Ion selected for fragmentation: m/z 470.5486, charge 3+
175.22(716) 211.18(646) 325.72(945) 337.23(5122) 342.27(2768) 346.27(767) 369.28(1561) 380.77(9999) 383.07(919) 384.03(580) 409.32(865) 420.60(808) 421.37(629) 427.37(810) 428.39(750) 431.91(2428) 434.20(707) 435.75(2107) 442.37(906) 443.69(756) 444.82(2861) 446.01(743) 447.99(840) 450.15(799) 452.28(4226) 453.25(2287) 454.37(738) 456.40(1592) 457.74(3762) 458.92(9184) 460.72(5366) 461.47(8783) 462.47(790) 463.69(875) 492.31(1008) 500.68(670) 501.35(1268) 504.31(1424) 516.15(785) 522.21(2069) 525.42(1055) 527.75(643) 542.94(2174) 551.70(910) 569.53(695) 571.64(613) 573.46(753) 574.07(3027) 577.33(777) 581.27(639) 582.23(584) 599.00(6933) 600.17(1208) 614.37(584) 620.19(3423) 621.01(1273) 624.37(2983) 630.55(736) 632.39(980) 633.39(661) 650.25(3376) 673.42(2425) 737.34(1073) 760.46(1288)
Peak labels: y1 +R (175.22), y3 +GN (346.27), y4 +D (461.47), y6 +PD (673.42), y6 2+ (337.23), y7 +S (760.46), y7 2+ (380.77), y8 2+ +Q (444.82), y9 2+ +I (501.35), y10 2+ +T (551.70), b4 (409.32), b5 +I (522.21), b6 +Q (650.25), b6 2+ (325.72), b7 +S (737.34), b7 2+ (369.28), b5-H2O (504.31), b6-H2O (632.39), y4 13C (462.47)
Peptide matches:
#1 SGYTIQSPDDGNR (prob. 99%)
Modifications: none
Theoretical neutral mass: 1408.6219 Da
Precursor mass error: +1.5 ppm
Neutral mass: 1408.624 Da
Residues the ladder does not order: S1-Y3, P8-D9, G11-N12

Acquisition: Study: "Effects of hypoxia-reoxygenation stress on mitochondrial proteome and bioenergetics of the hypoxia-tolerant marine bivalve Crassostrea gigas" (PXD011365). The sample was prepared from Magallana gigas. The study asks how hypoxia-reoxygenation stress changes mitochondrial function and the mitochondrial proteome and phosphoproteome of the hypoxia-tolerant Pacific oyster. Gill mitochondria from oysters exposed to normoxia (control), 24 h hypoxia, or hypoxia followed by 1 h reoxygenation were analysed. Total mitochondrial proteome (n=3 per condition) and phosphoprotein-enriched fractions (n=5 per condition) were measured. Experimental condition: material: gill mitochondria. The digesting enzyme was trypsin. Fragmentation = CID. Low-resolution MS/MS; allow 0.5 m/z on fragment masses.